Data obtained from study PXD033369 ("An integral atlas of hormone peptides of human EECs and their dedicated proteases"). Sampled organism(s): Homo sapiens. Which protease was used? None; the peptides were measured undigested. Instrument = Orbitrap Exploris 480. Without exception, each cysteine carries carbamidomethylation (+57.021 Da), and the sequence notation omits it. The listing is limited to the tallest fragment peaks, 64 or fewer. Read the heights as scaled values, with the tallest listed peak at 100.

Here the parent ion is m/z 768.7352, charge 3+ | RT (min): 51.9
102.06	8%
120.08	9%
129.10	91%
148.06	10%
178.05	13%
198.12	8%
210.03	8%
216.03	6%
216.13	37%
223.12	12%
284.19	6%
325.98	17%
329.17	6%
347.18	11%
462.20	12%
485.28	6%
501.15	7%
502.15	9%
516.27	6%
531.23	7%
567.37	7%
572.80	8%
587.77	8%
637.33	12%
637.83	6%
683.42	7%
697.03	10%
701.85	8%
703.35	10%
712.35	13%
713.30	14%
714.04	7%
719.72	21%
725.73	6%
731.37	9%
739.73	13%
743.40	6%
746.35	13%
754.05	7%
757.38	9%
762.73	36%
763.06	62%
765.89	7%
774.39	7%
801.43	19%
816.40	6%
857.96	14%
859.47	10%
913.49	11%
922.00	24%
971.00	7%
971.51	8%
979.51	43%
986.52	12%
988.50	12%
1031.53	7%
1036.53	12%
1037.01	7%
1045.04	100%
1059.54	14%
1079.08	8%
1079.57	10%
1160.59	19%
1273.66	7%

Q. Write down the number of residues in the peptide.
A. 20 residues long.

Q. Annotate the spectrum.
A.
| m/z | ion |
|---|---|
| 148.06 | y1 |
| 731.37 | y6 |
| 859.47 | y7 |
| 988.50 | y8 |
| 1059.54 | y9 |
| 1160.59 | y10 |
| 1273.66 | y11 |
| 637.33 | y11 2+ |
| 701.85 | y12 2+ |
| 765.89 | y13 2+ |
| 801.43 | y14 2+ |
| 857.96 | y15 2+ |
| 979.51 | y17 2+ |
| 1045.04 | y18 2+ |
| 697.03 | y18 3+ |
| 739.73 | y19 3+ |
| 216.13 | b2 |
| 347.18 | b3 |
| 462.20 | b4 |
| 703.35 | b6 |
| 774.39 | b7 |
| 1031.53 | b9 |
| 516.27 | b9 2+ |
| 572.80 | b10 2+ |
| 922.00 | b16 2+ |
| 986.52 | b17 2+ |
| 1079.08 | b19 2+ |
| 757.38 | y13-NH3 2+ |
| 971.00 | y17-NH3 2+ |
| 1036.53 | y18-NH3 2+ |
| 198.12 | b2-H2O |
| 329.17 | b3-H2O |
| 913.49 | b16-NH3 2+ |
| 762.73 | prec-H2O 3+ |
| 763.06 | prec-NH3 3+ |
| 485.28 | AEKR internal |
| 102.06 | imm E |

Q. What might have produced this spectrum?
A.
* SKMDQLAKELTAEKRLEGQE	near certain